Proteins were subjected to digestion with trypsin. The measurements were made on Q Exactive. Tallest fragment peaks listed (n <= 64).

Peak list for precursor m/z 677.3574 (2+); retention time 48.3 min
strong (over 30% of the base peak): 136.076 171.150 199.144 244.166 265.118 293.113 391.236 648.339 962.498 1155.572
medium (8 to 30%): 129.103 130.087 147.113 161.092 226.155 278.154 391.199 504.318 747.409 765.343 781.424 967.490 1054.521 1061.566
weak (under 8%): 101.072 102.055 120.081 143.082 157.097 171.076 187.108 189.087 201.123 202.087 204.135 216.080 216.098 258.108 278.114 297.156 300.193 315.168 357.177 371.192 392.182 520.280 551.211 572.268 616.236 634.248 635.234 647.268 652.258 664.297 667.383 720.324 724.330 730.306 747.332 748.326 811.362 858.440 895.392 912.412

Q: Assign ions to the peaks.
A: 147.11 = y1 +K, 244.17 = y2 +P, 391.24 = y3 +F, 504.32 = y4 +L, 667.38 = y5 +Y, 781.42 = y6 +N, 967.49 = y8 +GE, 1054.52 = y9 +S, 1155.57 = y10 +T, 199.14 = b2 +VV, 300.19 = b3 +T, 129.10 = y1-H2O, 130.09 = y1-NH3, 226.16 = y2-H2O, 171.15 = a2, 161.09 = int TS-CO, 171.08 = int TS-H2O, 189.09 = int TS, 201.12 = int VT, 278.11 = int NY, 391.20 = int NYL, 102.06 = imm. E, 120.08 = imm. F, 136.08 = imm. Y

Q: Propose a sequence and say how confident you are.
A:
1) VVTSGENYLFPK | 99%
Probable co-eluting peptide: YEVSQVGAEIMK [z=2] - 278.15 = y2, 293.11 = b2, 392.18 = b3, 520.28 = y4, 648.34 = y6, 747.41 = y7, 962.50 = y9, 1061.57 = y10